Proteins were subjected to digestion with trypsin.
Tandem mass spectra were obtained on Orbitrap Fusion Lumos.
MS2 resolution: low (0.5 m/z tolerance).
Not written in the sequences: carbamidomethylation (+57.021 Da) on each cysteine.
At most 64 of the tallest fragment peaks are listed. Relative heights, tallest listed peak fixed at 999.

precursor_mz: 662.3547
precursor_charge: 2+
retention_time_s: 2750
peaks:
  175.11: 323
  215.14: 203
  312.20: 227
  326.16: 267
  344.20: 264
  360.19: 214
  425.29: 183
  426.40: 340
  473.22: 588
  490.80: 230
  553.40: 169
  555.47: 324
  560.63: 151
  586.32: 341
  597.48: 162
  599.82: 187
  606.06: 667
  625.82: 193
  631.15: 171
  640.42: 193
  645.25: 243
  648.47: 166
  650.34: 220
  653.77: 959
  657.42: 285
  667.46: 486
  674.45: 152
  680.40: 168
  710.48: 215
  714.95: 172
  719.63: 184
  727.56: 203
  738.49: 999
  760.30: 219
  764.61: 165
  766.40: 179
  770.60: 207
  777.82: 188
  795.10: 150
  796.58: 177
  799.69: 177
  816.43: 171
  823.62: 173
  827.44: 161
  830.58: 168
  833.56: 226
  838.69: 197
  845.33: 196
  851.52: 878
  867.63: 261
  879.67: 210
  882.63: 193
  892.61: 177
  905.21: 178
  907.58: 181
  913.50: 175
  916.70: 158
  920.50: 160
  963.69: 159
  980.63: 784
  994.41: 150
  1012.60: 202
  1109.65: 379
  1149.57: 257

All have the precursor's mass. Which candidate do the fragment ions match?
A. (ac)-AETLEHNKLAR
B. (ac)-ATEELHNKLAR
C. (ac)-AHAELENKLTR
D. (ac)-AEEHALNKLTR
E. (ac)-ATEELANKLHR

Final answer: E, (ac)-ATEELANKLHR.

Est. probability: 0.99
Assignments: y(1) (175.11); y(2) (312.20); y(3) (425.29); y(4) (553.40); y(5) (667.46); y(6) (738.49); y(7) (851.52); y(7)(2+) (426.40); y(8) (980.63); y(8)(2+) (490.80); y(9) (1109.65); y(9)(2+) (555.47); y(10)(2+) (606.06); b(2) (215.14); b(3) (344.20); b(4) (473.22); b(5) (586.32); b(6) (657.42); b(9) (1012.60); b(10) (1149.57); b(3)-18 (326.16); prec-18(2+) (653.77)